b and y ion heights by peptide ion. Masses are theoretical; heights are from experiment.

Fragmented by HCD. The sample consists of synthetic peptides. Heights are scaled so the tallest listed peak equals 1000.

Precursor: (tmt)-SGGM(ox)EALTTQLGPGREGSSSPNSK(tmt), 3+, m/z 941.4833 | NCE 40
317.202 | 447 b1
374.224 | 211 b2
376.276 | 553 y1
431.245 | 290 b3
463.308 | 368 y2
577.351 | 79 y3
578.281 | 26 b4
639.336 | 53 y10^2
674.403 | 1000 y4
707.323 | 184 b5
716.373 | 184 y12^2
744.884 | 237 y13^2
761.435 | 316 y5
778.360 | 184 b6
801.426 | 132 y14^2
848.468 | 263 y6
865.455 | 184 y15^2
915.979 | 237 y16^2
944.475 | 53 b17^2
966.503 | 211 y17^2
992.521 | 447 y8
1023.045 | 79 y18^2
1058.563 | 316 y19^2
1121.564 | 237 y9
1123.085 | 211 y20^2
1123.550 | 184 b21^2
1221.598 | 211 b10
1253.624 | 53 y23^2
1277.665 | 79 y10
1334.682 | 105 y11
1431.739 | 105 y12
1488.760 | 184 y13
1601.844 | 79 y14

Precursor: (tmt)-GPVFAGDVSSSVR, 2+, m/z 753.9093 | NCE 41
175.119 | 840 y1
274.187 | 120 y2
287.192 | 630 b1
361.219 | 110 y3
384.244 | 130 b2
448.251 | 110 y4
483.313 | 570 b3
535.283 | 120 y5
630.381 | 520 b4
634.352 | 1000 y6
701.418 | 150 b5
749.379 | 50 y7
758.440 | 90 b6
806.400 | 100 y8
873.467 | 720 b7
877.437 | 140 y9
972.535 | 60 b8
1024.506 | 160 y10
1059.567 | 40 b9
1123.574 | 40 y11
1146.599 | 20 b10
1220.627 | 100 y12
1233.631 | 20 b11

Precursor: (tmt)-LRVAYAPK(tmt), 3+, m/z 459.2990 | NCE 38
237.168 | 440 y2^2
250.181 | 250 b2^2
272.686 | 20 y3^2
299.716 | 30 b3^2
335.234 | 110 b4^2
343.254 | 40 b1
376.276 | 390 y1
416.766 | 190 b5^2
452.284 | 190 b6^2
473.328 | 1000 y2
499.355 | 20 b2
500.811 | 50 b7^2
517.321 | 20 y7^2
544.366 | 150 y3
669.461 | 30 b4
707.429 | 40 y4
778.466 | 30 y5
832.524 | 60 b5
877.534 | 20 y6
903.561 | 90 b6

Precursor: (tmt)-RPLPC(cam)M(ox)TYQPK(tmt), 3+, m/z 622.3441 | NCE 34
237.168 | 120 y2^2
298.708 | 30 b3^2
347.234 | 30 b4^2
376.276 | 140 y1
386.271 | 70 b1
427.249 | 80 b5^2
473.328 | 1000 y2
500.767 | 50 b6^2
551.291 | 90 b7^2
596.408 | 40 b3
632.823 | 120 b8^2
635.312 | 30 y8^2
696.852 | 130 b9^2
764.450 | 90 y4
865.498 | 30 y5

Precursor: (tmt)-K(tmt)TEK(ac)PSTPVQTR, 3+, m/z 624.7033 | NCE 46
175.119 | 840 y1
276.167 | 180 y2
294.218 | 150 b1^2
300.677 | 60 y5^2
344.742 | 170 b2^2
404.225 | 170 y3
409.263 | 760 b3^2
494.316 | 1000 b4^2
503.294 | 130 y4
542.842 | 130 b5^2
586.358 | 330 b6^2
587.428 | 220 b1
600.346 | 740 y5
636.882 | 180 b7^2
688.476 | 70 b2
701.394 | 120 y6
788.426 | 260 y7
817.518 | 180 b3
849.496 | 30 b11^2
885.479 | 660 y8
987.624 | 90 b4
1055.584 | 170 y9
1184.627 | 70 y10
1285.675 | 90 y11

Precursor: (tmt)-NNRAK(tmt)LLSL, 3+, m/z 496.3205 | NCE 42
132.102 | 600 y1
219.134 | 1000 y2
307.682 | 450 b3^2
332.218 | 50 y3
343.201 | 100 b4^2
344.213 | 750 b1
458.256 | 850 b2
521.830 | 150 b5^2
578.372 | 300 b6^2
614.357 | 150 b3
634.914 | 50 b7^2
685.394 | 600 b4
802.560 | 150 y5
873.597 | 150 y6

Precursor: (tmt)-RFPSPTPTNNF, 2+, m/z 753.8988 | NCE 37
166.086 | 170 y1
280.129 | 220 y2
386.271 | 690 b1
394.172 | 80 y3
407.742 | 50 b5^2
458.266 | 540 b6^2
495.220 | 50 y4
506.793 | 150 b7^2
533.340 | 280 b2
557.316 | 440 b8^2
614.338 | 1000 b9^2
630.393 | 60 b3
671.359 | 620 b10^2
693.320 | 60 y6
717.424 | 390 b4
790.373 | 100 y7
814.477 | 90 b5
915.525 | 980 b6
974.458 | 70 y9
1113.625 | 130 b8
1121.526 | 50 y10
1227.668 | 230 b9

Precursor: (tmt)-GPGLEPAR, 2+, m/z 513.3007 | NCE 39
175.119 | 940 y1
246.156 | 20 y2
287.192 | 340 b1
343.209 | 1000 y3
370.208 | 30 y7^2
384.244 | 10 b2
441.266 | 180 b3
472.251 | 30 y4
554.350 | 350 b4
585.336 | 20 y5
642.357 | 30 y6
683.393 | 610 b5
739.410 | 130 y7
780.445 | 50 b6
851.482 | 100 b7

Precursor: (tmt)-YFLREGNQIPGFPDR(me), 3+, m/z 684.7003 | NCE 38
189.135 | 1000 y1
303.156 | 10 y5^2
304.162 | 10 y2
351.682 | 130 y6^2
393.234 | 80 b1
401.214 | 110 y3
405.247 | 60 b4^2
469.768 | 30 b5^2
498.279 | 10 b6^2
540.302 | 80 b2
548.283 | 40 y4
555.301 | 80 b7^2
619.330 | 450 b8^2
653.386 | 100 b3
675.872 | 250 b9^2
700.357 | 10 y12^2
702.357 | 690 y6
724.398 | 20 b10^2
752.909 | 170 b11^2
756.900 | 20 y13^2
815.441 | 50 y7
826.443 | 80 b12^2
830.434 | 40 y14^2
932.483 | 110 b14^2
943.500 | 10 y8
1109.594 | 20 b7
1114.564 | 20 y10
1237.653 | 30 b8
1243.607 | 20 y11
1350.737 | 40 b9

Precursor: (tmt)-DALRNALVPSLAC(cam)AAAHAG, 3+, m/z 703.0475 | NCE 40
284.135 | 560 y3
343.213 | 80 b4^2
345.197 | 180 b1
355.172 | 70 y4
400.235 | 80 b5^2
416.234 | 60 b2
426.210 | 40 y5
435.753 | 160 b6^2
492.295 | 410 b7^2
529.318 | 50 b3
541.830 | 890 b8^2
590.356 | 150 b9^2
633.872 | 890 b10^2
685.419 | 20 b4
690.414 | 830 b11^2
725.933 | 1000 b12^2
728.314 | 20 y8
799.462 | 30 b5
805.948 | 560 b13^2
841.466 | 310 b14^2
870.500 | 40 b6
876.985 | 220 b15^2
912.504 | 60 b16^2
983.584 | 160 b7
1082.652 | 400 b8
1266.737 | 50 b10
1379.821 | 20 b11
1450.858 | 50 b12